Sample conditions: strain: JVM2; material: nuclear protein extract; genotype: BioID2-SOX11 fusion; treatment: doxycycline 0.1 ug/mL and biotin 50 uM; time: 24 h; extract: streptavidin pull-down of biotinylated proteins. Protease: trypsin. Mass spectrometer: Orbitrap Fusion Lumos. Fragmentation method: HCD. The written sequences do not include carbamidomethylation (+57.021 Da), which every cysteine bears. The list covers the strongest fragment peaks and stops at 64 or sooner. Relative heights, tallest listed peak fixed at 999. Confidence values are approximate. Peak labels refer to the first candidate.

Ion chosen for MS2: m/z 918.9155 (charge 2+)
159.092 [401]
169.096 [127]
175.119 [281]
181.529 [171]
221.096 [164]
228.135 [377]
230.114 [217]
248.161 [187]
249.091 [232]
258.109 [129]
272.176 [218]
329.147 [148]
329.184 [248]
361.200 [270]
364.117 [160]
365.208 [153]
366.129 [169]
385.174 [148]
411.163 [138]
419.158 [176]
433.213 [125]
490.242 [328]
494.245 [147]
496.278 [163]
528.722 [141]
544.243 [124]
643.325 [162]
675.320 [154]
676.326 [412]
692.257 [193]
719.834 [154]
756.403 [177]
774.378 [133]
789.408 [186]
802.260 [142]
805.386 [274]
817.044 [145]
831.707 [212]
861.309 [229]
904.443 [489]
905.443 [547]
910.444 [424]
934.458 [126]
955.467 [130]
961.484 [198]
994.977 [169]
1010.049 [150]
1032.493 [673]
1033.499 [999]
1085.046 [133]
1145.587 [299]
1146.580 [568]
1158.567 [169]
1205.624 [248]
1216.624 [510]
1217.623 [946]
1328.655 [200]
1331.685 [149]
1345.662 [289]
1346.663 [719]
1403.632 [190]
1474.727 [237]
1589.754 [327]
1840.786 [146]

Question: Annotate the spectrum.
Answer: 175.119: y1 +R; 361.200: y2 +W; 490.242: y3 +Q(+0.98); 676.326: y4 +W; 789.408: y5 +L; 904.443: y6 +D; 1032.493: y7 +Q; 1145.587: y8 +I; 1216.624: y9 +A; 1345.662: y10 +E; 249.091: b2 +M(+15.99)T; 364.117: b3 +D; 692.257: b6 +QEA; 221.096: a2; 329.147: QEA internal; 544.243: DLWQ(+0.98) internal; 159.092: Imm-W; 905.443: y6 M+1

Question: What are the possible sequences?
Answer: M(+15.99)TDQEAIQDLWQ(+0.98)WR 99%

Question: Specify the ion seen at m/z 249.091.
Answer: That's b2 at m/z 249.091, in other words the first 2 residues (MT), charge 1+.

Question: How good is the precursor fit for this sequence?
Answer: The theoretical value, m/z 918.9147, yields a relative error of +0.9 ppm.